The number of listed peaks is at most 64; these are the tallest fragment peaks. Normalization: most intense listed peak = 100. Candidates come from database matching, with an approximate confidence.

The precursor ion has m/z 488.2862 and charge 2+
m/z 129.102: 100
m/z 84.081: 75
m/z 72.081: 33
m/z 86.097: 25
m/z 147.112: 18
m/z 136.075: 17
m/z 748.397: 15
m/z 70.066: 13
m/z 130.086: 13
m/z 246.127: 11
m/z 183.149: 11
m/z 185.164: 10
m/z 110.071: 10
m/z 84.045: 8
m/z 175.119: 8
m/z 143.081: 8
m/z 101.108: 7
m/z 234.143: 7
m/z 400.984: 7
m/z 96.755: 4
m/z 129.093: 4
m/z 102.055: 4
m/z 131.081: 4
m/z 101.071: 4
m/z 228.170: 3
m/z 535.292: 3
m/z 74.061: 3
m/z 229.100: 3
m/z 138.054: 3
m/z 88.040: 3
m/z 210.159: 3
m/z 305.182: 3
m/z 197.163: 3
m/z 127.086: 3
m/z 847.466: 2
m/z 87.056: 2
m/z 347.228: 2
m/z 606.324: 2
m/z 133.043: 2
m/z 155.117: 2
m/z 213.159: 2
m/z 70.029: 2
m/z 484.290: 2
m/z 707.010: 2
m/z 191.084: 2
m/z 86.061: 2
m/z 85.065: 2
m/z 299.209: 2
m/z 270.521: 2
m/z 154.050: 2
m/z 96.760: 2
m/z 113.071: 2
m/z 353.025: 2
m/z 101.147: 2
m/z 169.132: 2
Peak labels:
| m/z | ion |
|---|---|
| 147.112 | y1+ +K |
| 234.143 | y2+ +S |
| 347.228 | y3+ +L |
| 535.292 | y5+ +GM |
| 606.324 | y6+ +A |
| 748.397 | y8+ +AA |
| 847.466 | y9+ +V |
| 228.170 | b2+ +KV |
| 299.209 | b3+ +A |
| 129.102 | y1-H2O+ |
| 130.086 | y1-NH3+ |
| 210.159 | b2-H2O+ |
| 101.108 | a1+ |
| 72.081 | V immonium |
| 84.081 | K-NH3 immonium |
| 86.097 | L/I immonium |
Proposed peptide: KVAAAGMLSK
ID confidence: confident, 99%
Other possibilities: none
Modified residues: none | Chemical formula: C42H78N12O12S | Calculated mass: 974.5583 Da | Error: -0.5 ppm | Explained intensity: 64% | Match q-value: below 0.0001 | Precursor neutral mass: 974.558 Da

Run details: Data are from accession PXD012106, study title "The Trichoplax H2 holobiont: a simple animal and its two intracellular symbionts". The sample analysed here came from Trichoplax sp. H2. Recorded for this sample: material: whole animals. Peptides were produced with trypsin as the protease. The fragmentation method was HCD, and the measurements were made on Q Exactive.